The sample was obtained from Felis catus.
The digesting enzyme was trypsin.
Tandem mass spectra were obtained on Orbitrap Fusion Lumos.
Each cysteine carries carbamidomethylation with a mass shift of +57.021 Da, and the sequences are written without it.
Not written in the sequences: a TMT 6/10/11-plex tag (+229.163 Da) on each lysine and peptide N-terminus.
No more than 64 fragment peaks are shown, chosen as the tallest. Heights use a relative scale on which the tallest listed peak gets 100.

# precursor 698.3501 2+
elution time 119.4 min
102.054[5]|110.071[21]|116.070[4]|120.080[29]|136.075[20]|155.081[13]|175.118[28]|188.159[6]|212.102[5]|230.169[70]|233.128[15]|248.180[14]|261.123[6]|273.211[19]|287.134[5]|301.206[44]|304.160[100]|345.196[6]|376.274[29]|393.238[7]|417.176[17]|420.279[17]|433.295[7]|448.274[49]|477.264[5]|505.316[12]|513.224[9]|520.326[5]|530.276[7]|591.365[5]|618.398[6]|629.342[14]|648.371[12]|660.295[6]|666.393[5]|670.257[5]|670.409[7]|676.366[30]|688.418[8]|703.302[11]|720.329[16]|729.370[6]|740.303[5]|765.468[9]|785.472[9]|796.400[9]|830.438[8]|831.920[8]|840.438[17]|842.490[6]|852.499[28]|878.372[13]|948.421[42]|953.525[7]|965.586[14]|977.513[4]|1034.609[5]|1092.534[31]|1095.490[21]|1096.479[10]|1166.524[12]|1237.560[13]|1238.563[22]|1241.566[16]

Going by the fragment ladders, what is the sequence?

Since the precursor at m/z 698.3501 has charge 2+, its neutral mass is 1394.686 Da.

Reading from the C-terminal end, the y series starts at water plus a proton (19.018):
y1 175.118: +156.100 = R
y2 304.160: +129.042 = E
y ion 720.329: +416.169 = a stretch of undetermined residues
y ion 948.421: +228.092 = a gap (could be D + L/I, or E + V, or M + P, or N + N, in either order)
y ion 1095.490: +147.069 = F
Delta (MH+ - last y): 300.20 = A with the terminal +229.16

b-ion series, N-terminus onward, starting at 1.007 (a proton):
b1 301.206: +300.199 = A with the terminal +229.16
b2 448.274: +147.068 = F
b4 676.366: +228.092 = a gap (could be D + L/I, or E + V, or M + P, or N + N, in either order)
b6 830.438: +154.072 = a gap (could be G + P, in either order)
b7 977.513: +147.075 = F
b8 1092.534: +115.021 = D
Step from the last b ion to MH+ less water: 285.15 = a gap (could be E + R, or V + W, in either order)

These singly charged ions give only part of the sequence: AF[228.092 Da][154.072 Da]FDER.

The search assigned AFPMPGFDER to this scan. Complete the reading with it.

Gap 228.092 -> PM (228.093)
Gap 154.072 -> PG (154.074)
Peptide mass: 1394.686 Da (calculated).

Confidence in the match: firm, 99%
Assigned peaks: 102.05 (immonium E), 120.08 (immonium F), 155.08 (internal-PG), 175.12 (y_1), 230.17 (whole tag), 273.21 (a_1), 287.13 (y_2-17), 301.21 (b_1), 304.16 (y_2), 417.18 (internal-PGFD), 420.28 (a_2), 448.27 (b_2), 648.37 (a_4), 676.37 (b_4), 703.30 (y_6-17), 720.33 (y_6), 830.44 (b_6), 948.42 (y_8), 977.51 (b_7), 1092.53 (b_8), 1095.49 (y_9)